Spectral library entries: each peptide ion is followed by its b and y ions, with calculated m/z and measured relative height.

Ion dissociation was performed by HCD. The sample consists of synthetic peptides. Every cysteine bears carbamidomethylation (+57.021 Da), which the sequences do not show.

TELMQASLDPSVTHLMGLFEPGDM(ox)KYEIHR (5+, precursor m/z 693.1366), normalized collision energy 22
<peaks>
picco 231.098: 76 "b2"
picco 344.182: 76 "b3"
picco 421.205: 101 "y10+++"
picco 475.222: 51 "b4"
picco 496.753: 13 "y7++"
picco 603.281: 101 "b5"
picco 631.303: 278 "y10++"
picco 674.318: 126 "b6"
picco 695.825: 25 "y11++"
picco 730.687: 13 "y18+++"
picco 761.350: 114 "b7"
picco 763.710: 25 "y19+++"
picco 769.359: 38 "y12++"
picco 792.721: 63 "y20+++"
picco 825.072: 999 "y21+++"
picco 854.412: 38 "y14++"
picco 863.414: 405 "y22+++"
picco 874.434: 25 "b8"
picco 901.109: 152 "y23+++"
picco 906.437: 25 "b17++"
picco 919.932: 25 "y15++"
picco 930.119: 63 "y24+++"
picco 953.798: 25 "y25+++"
picco 962.979: 25 "b18++"
picco 989.461: 51 "b9"
picco 1036.513: 13 "b19++"
</peaks>

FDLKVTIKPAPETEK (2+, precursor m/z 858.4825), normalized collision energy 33
<peaks>
picco 147.113: 120 "y1"
picco 263.103: 340 "b2"
picco 276.155: 60 "y2"
picco 376.187: 120 "b3"
picco 377.203: 200 "y3"
picco 504.282: 130 "b4"
picco 506.246: 20 "y4"
picco 557.337: 20 "b10++"
picco 603.298: 519 "y5"
picco 606.845: 60 "y11++"
picco 670.893: 120 "y12++"
picco 674.336: 80 "y6"
picco 704.398: 150 "b6"
picco 727.435: 220 "y13++"
picco 771.388: 999 "y7"
picco 784.948: 30 "y14++"
picco 785.430: 20 "b14++"
picco 817.482: 110 "b7"
picco 899.483: 400 "y8"
picco 945.577: 30 "b8"
picco 1012.567: 170 "y9"
picco 1113.615: 609 "y10"
picco 1212.683: 430 "y11"
picco 1340.778: 90 "y12"
</peaks>

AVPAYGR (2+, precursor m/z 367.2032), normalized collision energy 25
<peaks>
picco 171.113: 60 "b2"
picco 282.150: 999 "y5++"
picco 395.204: 140 "y3"
picco 466.241: 170 "y4"
picco 563.294: 370 "y5"
</peaks>

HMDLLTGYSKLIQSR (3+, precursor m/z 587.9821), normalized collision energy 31
<peaks>
picco 175.119: 100 "y1"
picco 262.151: 100 "y2"
picco 269.107: 450 "b2"
picco 372.740: 150 "y6++"
picco 384.134: 150 "b3"
picco 390.210: 300 "y3"
picco 416.256: 200 "y7++"
picco 497.218: 250 "b4"
picco 497.788: 100 "y8++"
picco 503.294: 799 "y4"
picco 526.298: 150 "y9++"
picco 576.822: 250 "y10++"
picco 610.302: 300 "b5"
picco 616.378: 999 "y5"
picco 630.326: 200 "b11++"
picco 633.364: 200 "y11++"
picco 689.906: 200 "y12++"
picco 711.349: 100 "b6"
picco 744.473: 300 "y6"
picco 747.420: 749 "y13++"
picco 768.371: 350 "b7"
picco 812.940: 649 "y14++"
picco 831.505: 500 "y7"
picco 931.434: 250 "b8"
picco 994.568: 100 "y8"
picco 1018.466: 150 "b9"
picco 1051.589: 250 "y9"
picco 1146.561: 50 "b10"
picco 1152.637: 250 "y10"
</peaks>

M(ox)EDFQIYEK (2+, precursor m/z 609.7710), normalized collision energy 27
<peaks>
picco 147.113: 320 "y1"
picco 276.155: 320 "y2"
picco 277.085: 400 "b2"
picco 392.112: 310 "b3"
picco 414.219: 20 "y6++"
picco 439.219: 849 "y3"
picco 539.181: 120 "b4"
picco 552.303: 450 "y4"
picco 667.239: 170 "b5"
picco 680.361: 280 "y5"
picco 780.323: 140 "b6"
picco 827.430: 490 "y6"
picco 942.457: 999 "y7"
picco 1071.499: 280 "y8"
</peaks>

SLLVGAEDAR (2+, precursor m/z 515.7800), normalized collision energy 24
<peaks>
picco 201.123: 410 "b2"
picco 246.156: 70 "y2"
picco 314.207: 539 "b3"
picco 359.180: 40 "y7++"
picco 361.183: 20 "y3"
picco 413.276: 120 "b4"
picco 415.722: 160 "y8++"
picco 470.297: 20 "b5"
picco 490.226: 50 "y4"
picco 561.263: 80 "y5"
picco 618.284: 999 "y6"
picco 717.353: 559 "y7"
picco 830.437: 280 "y8"
</peaks>

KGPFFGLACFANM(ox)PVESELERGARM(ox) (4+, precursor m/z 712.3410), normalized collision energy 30
<peaks>
picco 166.053: 200 "y1"
picco 409.732: 50 "b8++"
picco 424.724: 20 "y7++"
picco 430.245: 20 "b4"
picco 463.898: 70 "y12+++"
picco 489.245: 10 "y8++"
picco 489.747: 40 "b9++"
picco 512.910: 30 "y13+++"
picco 532.761: 60 "y9++"
picco 550.924: 10 "y14+++"
picco 563.281: 50 "b10++"
picco 577.313: 40 "b5"
picco 597.283: 100 "y10++"
picco 598.800: 40 "b11++"
picco 634.335: 70 "b6"
picco 646.817: 90 "y11++"
picco 655.821: 20 "b12++"
picco 695.343: 999 "y12++"
picco 729.339: 110 "b13++"
picco 747.419: 120 "b7"
picco 768.861: 90 "y13++"
picco 818.456: 200 "b8"
picco 825.882: 140 "y14++"
picco 861.401: 60 "y15++"
picco 894.437: 30 "b24+++"
picco 934.935: 30 "y16++"
picco 935.437: 40 "b17++"
picco 978.487: 180 "b9"
picco 1125.555: 50 "b10"
picco 1196.592: 40 "b11"
picco 1310.635: 40 "b12"
</peaks>

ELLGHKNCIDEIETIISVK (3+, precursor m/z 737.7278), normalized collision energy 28
<peaks>
picco 147.113: 210 "y1"
picco 243.134: 559 "b2"
picco 246.181: 100 "y2"
picco 333.213: 410 "y3"
picco 356.218: 60 "b3"
picco 446.297: 260 "y4"
picco 476.737: 140 "b8++"
picco 533.279: 160 "b9++"
picco 550.298: 70 "b5"
picco 559.381: 140 "y5"
picco 590.793: 380 "b10++"
picco 655.314: 360 "b11++"
picco 660.429: 470 "y6"
picco 678.393: 70 "b6"
picco 711.856: 210 "b12++"
picco 776.377: 90 "b13++"
picco 789.472: 999 "y7"
picco 826.901: 150 "b14++"
picco 831.443: 150 "y14++"
picco 883.443: 80 "b15++"
picco 899.972: 180 "y15++"
picco 902.556: 460 "y8"
picco 928.483: 460 "y16++"
picco 952.467: 70 "b8"
picco 985.025: 330 "y17++"
picco 1031.598: 340 "y9"
picco 1065.551: 40 "b9"
picco 1146.625: 629 "y10"
picco 1180.578: 60 "b10"
picco 1259.709: 40 "y11"
picco 1309.620: 40 "b11"
</peaks>

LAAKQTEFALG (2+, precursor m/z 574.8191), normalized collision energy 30
<peaks>
picco 185.128: 350 "b2"
picco 189.123: 709 "y2"
picco 256.166: 50 "b3"
picco 260.160: 50 "y3"
picco 371.708: 130 "b7++"
picco 384.261: 40 "b4"
picco 407.229: 60 "y4"
picco 445.243: 330 "b8++"
picco 480.761: 170 "b9++"
picco 512.319: 60 "b5"
picco 613.367: 50 "b6"
picco 742.409: 400 "b7"
picco 765.378: 30 "y7"
picco 889.478: 390 "b8"
picco 960.515: 999 "b9"
picco 964.510: 60 "y9"
</peaks>

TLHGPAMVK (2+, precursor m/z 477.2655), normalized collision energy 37
<peaks>
picco 147.113: 869 "y1"
picco 215.139: 70 "b2"
picco 246.181: 440 "y2"
picco 352.198: 470 "b3"
picco 370.200: 989 "y7++"
picco 377.222: 190 "y3"
picco 409.219: 210 "b4"
picco 426.742: 40 "y8++"
picco 448.259: 60 "y4"
picco 506.272: 10 "b5"
picco 545.312: 370 "y5"
picco 577.309: 400 "b6"
picco 602.333: 999 "y6"
picco 708.350: 230 "b7"
picco 739.392: 470 "y7"
picco 807.418: 30 "b8"
</peaks>

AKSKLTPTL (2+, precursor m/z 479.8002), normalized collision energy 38
<peaks>
picco 132.102: 729 "y1"
picco 200.139: 360 "b2"
picco 233.150: 589 "y2"
picco 287.171: 110 "b3"
picco 330.202: 999 "y3"
picco 363.729: 80 "b7++"
picco 415.266: 140 "b4"
picco 431.250: 320 "y4"
picco 444.282: 80 "y8++"
picco 528.350: 130 "b5"
picco 629.398: 360 "b6"
picco 672.429: 50 "y6"
picco 759.461: 390 "y7"
picco 827.499: 80 "b8"
picco 887.556: 60 "y8"
</peaks>

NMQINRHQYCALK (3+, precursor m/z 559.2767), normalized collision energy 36
<peaks>
picco 147.113: 999 "y1"
picco 246.091: 344 "b2"
picco 260.197: 465 "y2"
picco 331.234: 310 "y3"
picco 374.149: 258 "b3"
picco 460.226: 86 "y7++"
picco 487.233: 207 "b4"
picco 491.265: 310 "y4"
picco 511.751: 241 "b8++"
picco 538.277: 52 "y8++"
picco 593.283: 224 "b9++"
picco 595.298: 500 "y9++"
picco 651.840: 913 "y10++"
picco 654.328: 413 "y5"
picco 673.298: 258 "b10++"
picco 708.817: 69 "b11++"
picco 715.870: 913 "y11++"
picco 765.359: 172 "b12++"
picco 781.390: 379 "y12++"
picco 782.387: 534 "y6"
picco 894.436: 258 "b7"
picco 919.445: 207 "y7"
</peaks>

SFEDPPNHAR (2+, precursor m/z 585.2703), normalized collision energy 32
<peaks>
picco 175.119: 30 "y1"
picco 235.108: 200 "b2"
picco 246.156: 30 "y2"
picco 297.659: 50 "y5++"
picco 346.185: 629 "y6++"
picco 364.150: 30 "b3"
picco 383.215: 30 "y3"
picco 403.699: 20 "y7++"
picco 468.220: 10 "y8++"
picco 479.177: 30 "b4"
picco 497.258: 30 "y4"
picco 541.754: 10 "y9++"
picco 594.311: 200 "y5"
picco 691.363: 999 "y6"
picco 806.390: 60 "y7"
picco 935.433: 90 "y8"
</peaks>

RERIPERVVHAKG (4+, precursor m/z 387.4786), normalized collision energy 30
<peaks>
picco 204.134: 100 "y2"
picco 221.630: 80 "b3++"
picco 275.171: 40 "y3"
picco 278.172: 30 "b4++"
picco 286.151: 30 "b2"
picco 313.182: 70 "b7+++"
picco 331.526: 10 "y9+++"
picco 346.205: 20 "b8+++"
picco 369.221: 220 "y10+++"
picco 379.228: 70 "b9+++"
picco 391.219: 30 "b6++"
picco 412.230: 30 "y4"
picco 424.914: 999 "b10+++"
picco 448.259: 40 "y8++"
picco 448.593: 400 "b11+++"
picco 469.270: 40 "b7++"
picco 491.292: 80 "b12+++"
picco 496.785: 80 "y9++"
picco 511.299: 30 "y5"
picco 568.338: 90 "b9++"
picco 636.868: 110 "b10++"
</peaks>